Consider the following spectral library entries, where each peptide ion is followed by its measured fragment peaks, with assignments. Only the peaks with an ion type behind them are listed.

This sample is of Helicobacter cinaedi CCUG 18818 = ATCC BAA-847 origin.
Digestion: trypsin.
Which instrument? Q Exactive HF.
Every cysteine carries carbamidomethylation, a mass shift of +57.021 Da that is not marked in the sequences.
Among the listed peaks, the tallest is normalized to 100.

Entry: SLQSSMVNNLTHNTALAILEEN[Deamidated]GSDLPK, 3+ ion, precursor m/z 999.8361
101.071 (25) (imm. Q)
129.102 (30) (y1-H2O)
147.113 (28) (y1)
173.128 (76) (a2)
201.123 (49) (b2)
226.155 (19) (y2-H2O)
244.166 (100) (y2)
329.182 (22) (b3)
357.253 (31) (y3)
454.267 (60) (y4-H2O)
472.277 (30) (y4)
559.311 (13) (y5)
616.335 (50) (y6)
731.357 (57) (y7)
764.364 (15) (b14++)
790.880 (17) (b15-H2O++)
791.375 (19) (b15-NH3++)
799.881 (22) (b15++)
842.390 (21) (y8-H2O)
856.424 (14) (b16++)
860.400 (45) (y8)
971.432 (19) (y9-H2O)
989.441 (63) (y9)
1102.528 (74) (y10)
1215.610 (34) (y11)
1286.647 (26) (y12)
Match probability: 0.99

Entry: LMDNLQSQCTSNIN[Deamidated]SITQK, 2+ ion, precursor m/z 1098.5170
129.102 (8) (y1-H2O)
147.113 (9) (y1)
200.140 (5) (internal NL-CO)
217.136 (14) (a2)
228.135 (7) (internal NL)
230.078 (18) (internal DN)
230.114 (9) (internal TQ)
245.132 (14) (b2)
257.161 (11) (y2-H2O)
258.144 (14) (y2-NH3)
275.172 (11) (y2)
315.166 (5) (internal SNI)
343.162 (19) (internal DNL)
344.160 (6) (internal QSQ)
360.160 (9) (b3)
361.116 (17) (internal MDN)
376.219 (48) (y3)
446.208 (11) (a4)
456.186 (5) (b4-H2O)
457.176 (9) (b4-NH3)
474.204 (30) (b4)
489.305 (18) (y4)
559.295 (20) (a5)
570.260 (10) (b5-NH3)
576.336 (63) (y5)
587.287 (25) (b5)
691.362 (100) (y6)
697.341 (5) (b6-H2O)
698.316 (17) (b6-NH3)
715.351 (6) (b6)
785.349 (7) (b7-NH3)
804.446 (18) (y7)
918.499 (13) (y8)
1005.526 (18) (y9)
1106.567 (21) (y10)
1266.601 (23) (y11)
1377.634 (10) (y12-NH3)
1394.644 (7) (y12)
1464.658 (5) (y13-NH3)
1481.689 (34) (y13)
1592.710 (12) (y14-NH3)
1609.753 (7) (y14)
Match probability: 0.99

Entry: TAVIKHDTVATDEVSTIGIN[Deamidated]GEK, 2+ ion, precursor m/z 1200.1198
129.102 (28) (y1-H2O)
147.113 (11) (y1)
173.092 (21) (b2)
242.187 (18) (internal IK)
272.160 (74) (b3)
276.155 (4) (y2)
333.177 (54) (y3)
357.251 (8) (a4)
385.244 (12) (b4)
430.194 (9) (y4-H2O)
431.180 (5) (y4-NH3)
448.204 (100) (y4)
561.289 (10) (y5)
600.295 (7) (y6-H2O)
618.309 (75) (y6)
632.388 (34) (b6-H2O)
731.386 (20) (y7)
765.430 (19) (b7)
825.920 (10) (b16-H2O++)
832.436 (11) (y8)
866.471 (9) (b8)
919.474 (23) (y9)
934.958 (5) (y18-H2O++)
943.948 (11) (y18++)
965.542 (24) (b9)
999.497 (5) (y19-NH3++)
1008.001 (14) (y19++)
1018.538 (7) (y10)
1036.569 (11) (b10)
1114.085 (5) (y21++)
1137.643 (5) (b11)
1147.578 (10) (y11)
1191.101 (11) (precursor-H2O++)
1191.621 (18) (precursor-NH3++)
1252.649 (11) (b12)
1262.598 (6) (y12)
1363.653 (10) (y13)
1434.694 (23) (y14)
1480.755 (12) (b14)
1533.768 (5) (y15)
1634.812 (15) (y16)
1749.826 (12) (y17)
1763.911 (6) (b17-H2O)
1781.928 (10) (b17)
1868.878 (6) (y18-H2O)
1952.020 (8) (b19)
Match probability: 0.99

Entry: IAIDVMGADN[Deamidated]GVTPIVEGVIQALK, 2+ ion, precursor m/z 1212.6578
129.102 (10) (y1-H2O)
147.113 (11) (y1)
157.133 (18) (a2)
185.128 (46) (b2)
215.103 (10) (internal DV)
229.119 (12) (internal ID)
260.197 (14) (y2)
300.156 (43) (internal AID)
310.213 (11) (internal PIV)
313.187 (15) (internal IQA)
328.186 (36) (internal IDV)
331.233 (19) (y3)
346.143 (13) (internal DVM)
375.132 (12) (internal MGAD)
399.224 (100) (internal AIDV)
413.239 (58) (b4)
439.254 (13) (internal PIVE)
441.281 (10) (y4-H2O)
442.268 (12) (y4-NH3)
459.226 (13) (internal IDVM)
459.293 (27) (y4)
484.315 (17) (a5)
496.279 (10) (internal PIVEG)
512.312 (27) (b5)
572.378 (43) (y5)
595.345 (20) (internal PIVEGV)
728.467 (47) (y7)
857.511 (38) (y8)
956.580 (39) (y9)
1166.716 (99) (y11)
1267.764 (65) (y12)
1366.842 (10) (y13)
1423.855 (31) (y14)
1538.880 (26) (y15)
1653.906 (20) (y16)
1654.904 (24) (y16 iso1)
1781.982 (25) (y18)
1913.012 (11) (y19)
Match probability: 0.98

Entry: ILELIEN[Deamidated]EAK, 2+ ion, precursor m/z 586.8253
129.102 (39) (y1-H2O)
130.087 (11) (y1-NH3)
147.113 (17) (y1)
199.181 (100) (a2)
200.139 (7) (y2-H2O)
215.139 (16) (internal LE-CO)
218.150 (26) (y2)
227.175 (56) (b2)
243.134 (33) (internal LE)
245.078 (5) (internal EN[Deamidated])
329.183 (18) (y3-H2O)
338.207 (6) (b3-H2O)
347.193 (26) (y3)
356.110 (6) (internal EN[Deamidated]E-H2O)
356.218 (36) (b3)
374.119 (6) (internal EN[Deamidated]E)
444.208 (5) (y4-H2O)
462.219 (55) (y4)
469.303 (6) (b4)
485.263 (4) (internal ELIE)
487.206 (5) (internal IEN[Deamidated]E)
573.250 (18) (y5-H2O)
591.262 (44) (y5)
704.347 (34) (y6)
817.430 (35) (y7)
928.461 (16) (y8-H2O)
946.472 (51) (y8)
1059.556 (17) (y9)
Match probability: 0.99